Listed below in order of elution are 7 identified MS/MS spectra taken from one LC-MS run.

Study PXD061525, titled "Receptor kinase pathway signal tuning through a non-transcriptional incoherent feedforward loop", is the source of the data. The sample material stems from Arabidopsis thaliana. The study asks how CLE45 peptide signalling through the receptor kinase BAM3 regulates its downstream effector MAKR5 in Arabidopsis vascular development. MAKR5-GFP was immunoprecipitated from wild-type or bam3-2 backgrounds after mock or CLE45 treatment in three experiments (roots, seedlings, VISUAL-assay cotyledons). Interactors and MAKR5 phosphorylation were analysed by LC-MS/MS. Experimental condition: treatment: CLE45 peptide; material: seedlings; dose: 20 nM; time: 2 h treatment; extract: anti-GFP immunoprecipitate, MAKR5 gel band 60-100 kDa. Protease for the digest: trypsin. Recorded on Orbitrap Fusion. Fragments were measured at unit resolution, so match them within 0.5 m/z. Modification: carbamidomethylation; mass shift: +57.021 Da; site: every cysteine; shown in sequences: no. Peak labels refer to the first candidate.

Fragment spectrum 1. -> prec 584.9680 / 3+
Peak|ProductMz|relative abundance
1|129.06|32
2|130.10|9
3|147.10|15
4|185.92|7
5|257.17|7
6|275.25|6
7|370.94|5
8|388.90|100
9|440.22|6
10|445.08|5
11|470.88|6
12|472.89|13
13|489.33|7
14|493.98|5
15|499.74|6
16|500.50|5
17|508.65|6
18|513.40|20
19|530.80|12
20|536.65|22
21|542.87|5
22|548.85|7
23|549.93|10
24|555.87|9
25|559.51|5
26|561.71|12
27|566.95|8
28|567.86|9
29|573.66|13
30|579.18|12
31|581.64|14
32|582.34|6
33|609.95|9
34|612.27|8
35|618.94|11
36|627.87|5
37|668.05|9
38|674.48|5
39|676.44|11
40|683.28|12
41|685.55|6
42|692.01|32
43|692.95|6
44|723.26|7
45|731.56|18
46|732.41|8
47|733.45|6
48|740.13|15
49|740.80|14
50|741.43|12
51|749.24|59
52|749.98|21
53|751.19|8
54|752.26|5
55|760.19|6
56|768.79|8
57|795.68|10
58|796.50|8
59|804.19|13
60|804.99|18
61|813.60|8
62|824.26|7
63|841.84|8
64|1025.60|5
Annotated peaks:
y1 147.10
y2 275.25
y7 2+ 445.08
y8 1025.60
y8 2+ 513.40
y9 2+ 581.64
y11 2+ 692.01
y12 2+ 749.24
y14 2+ 841.84
b2 129.06
b10 2+ or y14 3+ 561.71
b13 2+ or y12-H2O 2+ 740.13
b14 2+ or y13-H2O 2+ 804.19
p-H2O 3+ 579.18
Peptide call: AGQNGYHHRTELNKK (prob. 0.99)
Mods: none | Formula: C74H117N27O23 | Measured neutral mass: 1751.882 Da

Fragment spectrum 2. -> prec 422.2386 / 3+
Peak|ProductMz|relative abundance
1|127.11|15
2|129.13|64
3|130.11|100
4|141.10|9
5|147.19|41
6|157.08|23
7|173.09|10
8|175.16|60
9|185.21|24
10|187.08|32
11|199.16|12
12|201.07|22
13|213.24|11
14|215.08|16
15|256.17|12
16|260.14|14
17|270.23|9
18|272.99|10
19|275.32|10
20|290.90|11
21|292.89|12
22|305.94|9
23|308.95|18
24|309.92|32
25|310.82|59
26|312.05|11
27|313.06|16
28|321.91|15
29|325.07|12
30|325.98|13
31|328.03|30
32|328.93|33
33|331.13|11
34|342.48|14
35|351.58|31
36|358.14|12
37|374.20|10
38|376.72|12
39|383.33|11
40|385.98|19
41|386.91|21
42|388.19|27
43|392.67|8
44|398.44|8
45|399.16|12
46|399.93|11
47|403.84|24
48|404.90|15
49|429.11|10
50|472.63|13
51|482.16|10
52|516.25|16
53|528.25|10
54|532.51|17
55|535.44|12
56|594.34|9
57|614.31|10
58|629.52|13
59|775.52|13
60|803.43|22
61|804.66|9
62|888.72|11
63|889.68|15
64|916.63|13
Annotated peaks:
y1 147.19
y2 260.14
y3 331.13
y4 388.19
y5 535.44
y1-H2O 129.13
a2 175.16
Peptide call: TTTGNRVFGALK (prob. 0.90)
Mods: none | Formula: C55H93N17O17 | Measured neutral mass: 1263.694 Da

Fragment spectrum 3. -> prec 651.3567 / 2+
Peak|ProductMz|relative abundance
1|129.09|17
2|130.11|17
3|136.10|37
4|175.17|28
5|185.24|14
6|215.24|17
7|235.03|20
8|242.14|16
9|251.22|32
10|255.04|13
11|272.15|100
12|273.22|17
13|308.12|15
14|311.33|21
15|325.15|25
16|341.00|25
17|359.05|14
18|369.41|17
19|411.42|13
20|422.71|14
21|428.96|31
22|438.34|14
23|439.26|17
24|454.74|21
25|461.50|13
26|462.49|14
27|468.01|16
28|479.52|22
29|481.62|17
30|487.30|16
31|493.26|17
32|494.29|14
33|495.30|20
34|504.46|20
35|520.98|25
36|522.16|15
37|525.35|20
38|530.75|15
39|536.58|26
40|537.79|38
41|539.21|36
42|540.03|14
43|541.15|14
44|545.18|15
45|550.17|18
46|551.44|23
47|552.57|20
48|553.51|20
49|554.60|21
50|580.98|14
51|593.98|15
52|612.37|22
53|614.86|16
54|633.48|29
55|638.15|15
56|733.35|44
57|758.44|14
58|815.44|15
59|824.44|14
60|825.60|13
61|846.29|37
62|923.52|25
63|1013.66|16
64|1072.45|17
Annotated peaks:
y1 175.17
y2 272.15
y5 545.18
y7 733.35
y8 846.29
y10 1072.45
y2-NH3 255.04
b3-H2O 325.15
b4-H2O 438.34
b4-NH3 439.26
b5-H2O 551.44
Peptide call: QTLLLSTASDPR (prob. 0.99)
Mods: none | Formula: C55H96N16O20 | Measured neutral mass: 1300.699 Da

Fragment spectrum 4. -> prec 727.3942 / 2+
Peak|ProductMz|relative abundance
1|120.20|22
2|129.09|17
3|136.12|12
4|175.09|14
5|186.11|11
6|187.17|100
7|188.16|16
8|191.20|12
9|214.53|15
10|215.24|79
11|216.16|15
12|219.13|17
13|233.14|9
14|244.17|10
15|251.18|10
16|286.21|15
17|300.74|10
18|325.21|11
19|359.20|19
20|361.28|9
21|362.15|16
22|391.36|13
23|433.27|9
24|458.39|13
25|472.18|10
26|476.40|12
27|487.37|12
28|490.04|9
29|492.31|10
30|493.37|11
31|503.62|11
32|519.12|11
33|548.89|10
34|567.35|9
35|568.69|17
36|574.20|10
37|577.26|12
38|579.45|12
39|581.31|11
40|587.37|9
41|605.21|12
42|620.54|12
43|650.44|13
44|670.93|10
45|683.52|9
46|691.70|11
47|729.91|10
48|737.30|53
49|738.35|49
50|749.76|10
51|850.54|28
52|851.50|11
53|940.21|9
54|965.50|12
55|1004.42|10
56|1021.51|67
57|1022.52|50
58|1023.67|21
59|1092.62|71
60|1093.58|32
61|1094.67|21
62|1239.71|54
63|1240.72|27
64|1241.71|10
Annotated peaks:
y1 175.09
y3 359.20
y4 487.37
y5 650.44
y6 737.30
y7 850.54
y9 1021.51
y10 1092.62
y11 1239.71
y11 2+ 620.54
b2 215.24
b3 362.15
b4 433.27
b5 490.04
b5-H2O 472.18
a2 187.17
F immonium 120.20
Y immonium 136.12
y7 M+1 851.50
y9 M+1 1022.52
y10 M+1 1093.58
y11 M+1 1240.72
Peptide call: TLFAGNLSYQIAR (prob. 0.99)
Mods: none | Formula: C66H104N18O19 | Measured neutral mass: 1452.774 Da

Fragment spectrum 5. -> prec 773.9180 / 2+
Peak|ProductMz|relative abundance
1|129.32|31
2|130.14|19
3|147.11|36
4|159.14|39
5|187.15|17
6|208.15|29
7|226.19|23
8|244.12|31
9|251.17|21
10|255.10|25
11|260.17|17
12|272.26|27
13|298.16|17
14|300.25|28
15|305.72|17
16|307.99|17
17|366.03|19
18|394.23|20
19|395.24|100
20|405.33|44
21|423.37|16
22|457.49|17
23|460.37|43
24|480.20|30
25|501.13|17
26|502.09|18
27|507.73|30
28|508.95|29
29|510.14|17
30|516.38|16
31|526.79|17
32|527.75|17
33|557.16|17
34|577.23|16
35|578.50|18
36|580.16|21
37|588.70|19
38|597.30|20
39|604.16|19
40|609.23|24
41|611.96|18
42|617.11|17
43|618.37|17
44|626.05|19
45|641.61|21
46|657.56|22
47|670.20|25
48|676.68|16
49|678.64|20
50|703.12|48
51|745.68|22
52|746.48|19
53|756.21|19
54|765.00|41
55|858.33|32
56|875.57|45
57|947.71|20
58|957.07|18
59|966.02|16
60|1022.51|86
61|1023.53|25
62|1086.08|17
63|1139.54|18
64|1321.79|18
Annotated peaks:
y1 147.11
y2 260.17
y4 460.37
y7 703.12
y9 875.57
y10 1022.51
y12 1321.79
b2 226.19
y1-H2O 129.32
b2-H2O 208.15
b3-H2O 394.23
b3-NH3 395.24
p-H2O 2+ 765.00
W immonium 159.14
y10 M+1 1023.53
Peptide call: QPWLFTAGADSIIK (prob. 0.99)
Mods: none | Formula: C73H111N17O20 | Measured neutral mass: 1545.821 Da

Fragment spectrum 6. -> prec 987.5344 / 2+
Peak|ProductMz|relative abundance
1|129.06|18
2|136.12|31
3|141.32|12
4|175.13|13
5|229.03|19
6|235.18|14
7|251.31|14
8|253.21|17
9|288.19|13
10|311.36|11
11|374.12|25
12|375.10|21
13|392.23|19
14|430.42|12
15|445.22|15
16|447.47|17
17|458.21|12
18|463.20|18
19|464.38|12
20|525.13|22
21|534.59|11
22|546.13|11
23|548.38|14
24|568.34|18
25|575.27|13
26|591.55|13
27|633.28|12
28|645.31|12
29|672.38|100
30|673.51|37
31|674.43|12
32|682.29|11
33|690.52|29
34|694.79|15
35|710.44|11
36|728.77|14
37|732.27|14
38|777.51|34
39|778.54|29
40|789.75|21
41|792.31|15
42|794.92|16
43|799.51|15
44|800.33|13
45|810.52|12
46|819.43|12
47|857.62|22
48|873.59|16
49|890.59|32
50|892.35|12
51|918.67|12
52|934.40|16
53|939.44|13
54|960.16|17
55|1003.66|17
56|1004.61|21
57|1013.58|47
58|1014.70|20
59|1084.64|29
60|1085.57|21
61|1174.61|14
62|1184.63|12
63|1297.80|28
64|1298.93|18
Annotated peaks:
y5 575.27
y6 672.38
y9 1013.58
y10 1084.64
y13 1297.80
y17 2+ 873.59
b2 229.03
b3 392.23
b4 463.20
b9 890.59
y1-H2O 129.06
b3-H2O 374.12
b4-H2O 445.22
a5 548.38
Y immonium 136.12
y6 M+1 673.51
y9 M+1 1014.70
y10 M+1 1085.57
y13 M+1 1298.93
Peptide call: EVYALTGGVAPLMPSIDLK (prob. 0.99)
Mods: none | Formula: C90H148N20O27S | Measured neutral mass: 1973.054 Da

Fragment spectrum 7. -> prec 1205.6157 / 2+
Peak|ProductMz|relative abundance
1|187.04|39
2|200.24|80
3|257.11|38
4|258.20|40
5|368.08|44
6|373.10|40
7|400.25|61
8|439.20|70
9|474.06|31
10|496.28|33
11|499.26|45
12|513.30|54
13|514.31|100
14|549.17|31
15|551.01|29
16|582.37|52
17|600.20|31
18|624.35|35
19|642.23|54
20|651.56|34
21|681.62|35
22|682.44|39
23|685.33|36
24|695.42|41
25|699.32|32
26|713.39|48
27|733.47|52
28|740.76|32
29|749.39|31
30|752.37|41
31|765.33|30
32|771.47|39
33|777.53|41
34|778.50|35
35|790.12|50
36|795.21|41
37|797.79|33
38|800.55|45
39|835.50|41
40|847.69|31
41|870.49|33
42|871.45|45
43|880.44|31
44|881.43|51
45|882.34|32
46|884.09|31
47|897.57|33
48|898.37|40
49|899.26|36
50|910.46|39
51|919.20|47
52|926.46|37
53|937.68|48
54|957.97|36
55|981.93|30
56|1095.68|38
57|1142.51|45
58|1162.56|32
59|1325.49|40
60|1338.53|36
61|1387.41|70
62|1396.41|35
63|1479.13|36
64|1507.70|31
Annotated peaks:
b2 187.04
b3 258.20
b5 514.31
b6 642.23
b7 713.39
b10 898.37
b14 1325.49
b5-H2O 496.28
b6-H2O 624.35
b7-H2O 695.42
b8-H2O 752.37
b10-H2O 880.44
b10-NH3 881.43
b10-NH3 M+1 882.34
Peptide call: SVAQQQAGGAADQLASLSLGDNIVP (prob. 0.90)
Mods: none | Formula: C101H168N30O38 | Measured neutral mass: 2409.217 Da